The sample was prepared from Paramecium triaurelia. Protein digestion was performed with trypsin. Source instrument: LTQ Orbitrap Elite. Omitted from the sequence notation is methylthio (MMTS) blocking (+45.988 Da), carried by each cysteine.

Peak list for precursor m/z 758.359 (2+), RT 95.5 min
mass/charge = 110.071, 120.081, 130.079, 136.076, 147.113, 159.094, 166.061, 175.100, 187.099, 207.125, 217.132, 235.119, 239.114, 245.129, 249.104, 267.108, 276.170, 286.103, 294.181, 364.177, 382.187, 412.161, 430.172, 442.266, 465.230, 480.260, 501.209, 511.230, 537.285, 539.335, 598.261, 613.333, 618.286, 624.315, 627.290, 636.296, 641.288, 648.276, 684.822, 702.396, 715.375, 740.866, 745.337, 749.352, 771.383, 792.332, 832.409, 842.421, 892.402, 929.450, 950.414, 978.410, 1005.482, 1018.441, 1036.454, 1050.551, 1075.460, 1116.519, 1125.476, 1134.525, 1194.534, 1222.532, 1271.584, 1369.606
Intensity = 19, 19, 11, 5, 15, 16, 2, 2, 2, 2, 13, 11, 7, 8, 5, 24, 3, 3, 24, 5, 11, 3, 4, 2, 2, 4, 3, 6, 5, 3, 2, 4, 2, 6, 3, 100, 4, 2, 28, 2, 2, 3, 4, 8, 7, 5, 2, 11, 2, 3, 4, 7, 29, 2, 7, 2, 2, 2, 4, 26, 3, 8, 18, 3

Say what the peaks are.
m/z 110.071: immonium H
m/z 120.081: immonium F
m/z 136.076: immonium Y
m/z 147.113: y1
m/z 159.094: immonium W
m/z 207.125: PH-CO internal
m/z 217.132: a2
m/z 235.119: PH internal
m/z 239.114: HE-CO internal
m/z 245.129: b2
m/z 267.108: HE internal
m/z 276.170: y2-H2O
m/z 294.181: y2
m/z 364.177: b3-H2O
m/z 382.187: b3
m/z 412.161: HEY-H2O internal
m/z 430.172: HEY internal
m/z 480.260: y3
m/z 501.209: HEYA internal
m/z 511.230: b4
m/z 537.285: y4
m/z 598.261: PHEYA internal
m/z 624.315: y5
m/z 627.290: y10-H2O^2+
m/z 636.296: y10^2+
m/z 684.822: y11^2+
m/z 745.337: b6
m/z 749.352: precursor-H2O^2+
m/z 771.383: y6
m/z 842.421: y7
m/z 892.402: b7
m/z 1005.482: y8
m/z 1018.441: b9-H2O
m/z 1036.454: b9
m/z 1116.519: y9-H2O
m/z 1134.525: y9
m/z 1194.534: a10
m/z 1222.532: b10
m/z 1271.584: y10
m/z 1369.606: b11

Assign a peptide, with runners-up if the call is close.
FPHEYAFSGWFK
Posterior probability: 0.99

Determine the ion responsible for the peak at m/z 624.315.
The peak at m/z 624.315 is assigned to y5, which represents the last 5 residues (SGWFK), charge 1+.

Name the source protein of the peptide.
Uncharacterized protein (POCTA_138.1.T0090058, A0A8S1SCR8, Paramecium octaurelia), residues 518 to 529 (not unique: other genes encoding it, 3).

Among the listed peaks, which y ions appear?
y1, y2, y3, y4, y5, y6, y7, y8, y9, y10 and y11.